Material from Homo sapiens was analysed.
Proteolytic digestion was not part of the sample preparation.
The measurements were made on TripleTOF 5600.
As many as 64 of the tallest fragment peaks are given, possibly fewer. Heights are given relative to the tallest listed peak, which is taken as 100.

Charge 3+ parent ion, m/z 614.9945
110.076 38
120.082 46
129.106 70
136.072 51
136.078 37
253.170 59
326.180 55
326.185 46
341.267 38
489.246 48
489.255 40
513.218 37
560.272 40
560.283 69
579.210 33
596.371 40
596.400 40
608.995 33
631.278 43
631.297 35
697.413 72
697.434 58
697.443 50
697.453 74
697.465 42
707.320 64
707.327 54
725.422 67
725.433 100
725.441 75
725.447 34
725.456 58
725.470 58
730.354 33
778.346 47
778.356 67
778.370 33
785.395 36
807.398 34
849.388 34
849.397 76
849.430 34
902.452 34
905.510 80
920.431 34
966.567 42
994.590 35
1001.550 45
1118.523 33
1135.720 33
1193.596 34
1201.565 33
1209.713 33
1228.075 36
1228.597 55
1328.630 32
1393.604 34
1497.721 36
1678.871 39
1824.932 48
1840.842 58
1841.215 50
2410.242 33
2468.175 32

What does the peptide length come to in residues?
A total of 17 residues.

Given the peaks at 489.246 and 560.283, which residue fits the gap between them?
The gap comes to 71.037. The residue that fits is alanine (A), residue mass 71.037.

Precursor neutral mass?
Applying (m/z − 1.00728) × 3 yields 1841.962 Da.

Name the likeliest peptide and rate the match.
LRVINEPTAAAM[Oxidation]AYGLH (almost certain)

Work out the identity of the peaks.
326.180 is y3; 489.246 is y4; 560.283 is y5; 707.320 is y6; 778.356 is y7; 849.388 is y8; 920.431 is y9; 1118.523 is y11; 725.433 is b6; 785.395 is y8-CH4SO; 778.370 is y15-H2O^2; 253.170 is b2-NH3; 905.510 is b8-H2O; 341.267 is a3; 697.434 is a6; 608.995 is parent-H2O^3; 136.078 is Imm-Y

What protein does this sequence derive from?
Heat shock 70 kDa protein 13 (HSPA13, P48723), residues 198 to 214.

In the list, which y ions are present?
y3, y4, y5, y6, y7, y8, y9 and y11.